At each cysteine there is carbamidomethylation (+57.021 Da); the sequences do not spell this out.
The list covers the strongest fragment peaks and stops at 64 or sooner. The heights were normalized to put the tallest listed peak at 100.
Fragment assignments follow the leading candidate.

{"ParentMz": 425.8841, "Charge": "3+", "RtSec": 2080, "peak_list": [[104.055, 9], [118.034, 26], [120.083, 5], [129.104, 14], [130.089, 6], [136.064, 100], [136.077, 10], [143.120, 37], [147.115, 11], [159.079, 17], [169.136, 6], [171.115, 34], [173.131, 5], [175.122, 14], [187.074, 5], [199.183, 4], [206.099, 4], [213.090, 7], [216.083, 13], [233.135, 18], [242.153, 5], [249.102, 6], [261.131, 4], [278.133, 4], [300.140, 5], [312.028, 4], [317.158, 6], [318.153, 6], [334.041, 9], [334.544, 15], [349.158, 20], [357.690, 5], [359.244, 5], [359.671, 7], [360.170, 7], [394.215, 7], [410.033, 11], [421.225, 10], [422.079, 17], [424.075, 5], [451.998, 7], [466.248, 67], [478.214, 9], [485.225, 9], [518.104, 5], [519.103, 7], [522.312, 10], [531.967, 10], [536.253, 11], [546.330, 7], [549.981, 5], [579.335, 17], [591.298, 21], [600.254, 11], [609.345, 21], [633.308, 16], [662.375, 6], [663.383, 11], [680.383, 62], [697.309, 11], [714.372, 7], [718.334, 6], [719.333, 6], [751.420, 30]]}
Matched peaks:
175.122: y1 +R
485.225: y3 +YM[Oxidation]
600.254: y4 +D
697.309: y5 +P
349.158: y5++
466.248: b4
579.335: b5 +L
421.225: y3-CH4SO
536.253: y4-CH4SO
633.308: y5-CH4SO
317.158: y5-CH4SO++
104.055: M immonium
136.077: Y immonium
Best hit: RPPDLPDYM[Oxidation]R (confidence 99%)
Modified residues: oxidation on M9; Chemical formula: C55H86N16O17S; Mass error: +17.8 ppm; Intensity explained: 24%; Protein: Deglycase general stress protecting enzyme (pfpI, A0A1D2L6T8)
Apparently also in the isolation window: VAASYALR, charge 2, m/z 425.75; its peaks: b2 171.115, b3 242.153, y3 359.244, y4 522.312, y5 609.345, y6 680.383, y7 751.420

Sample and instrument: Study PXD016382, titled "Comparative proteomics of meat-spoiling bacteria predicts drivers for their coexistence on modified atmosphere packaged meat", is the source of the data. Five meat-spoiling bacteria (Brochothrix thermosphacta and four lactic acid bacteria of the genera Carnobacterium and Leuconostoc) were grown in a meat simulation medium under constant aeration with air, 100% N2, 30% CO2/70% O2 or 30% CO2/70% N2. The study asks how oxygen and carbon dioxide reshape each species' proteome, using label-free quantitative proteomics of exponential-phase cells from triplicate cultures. Conditions of this sample: material: bacterial cells; medium: meat simulation medium; time: exponential growth phase. Proteins were subjected to digestion with trypsin. MS instrument: Q Exactive HF-X | fragmentation: HCD.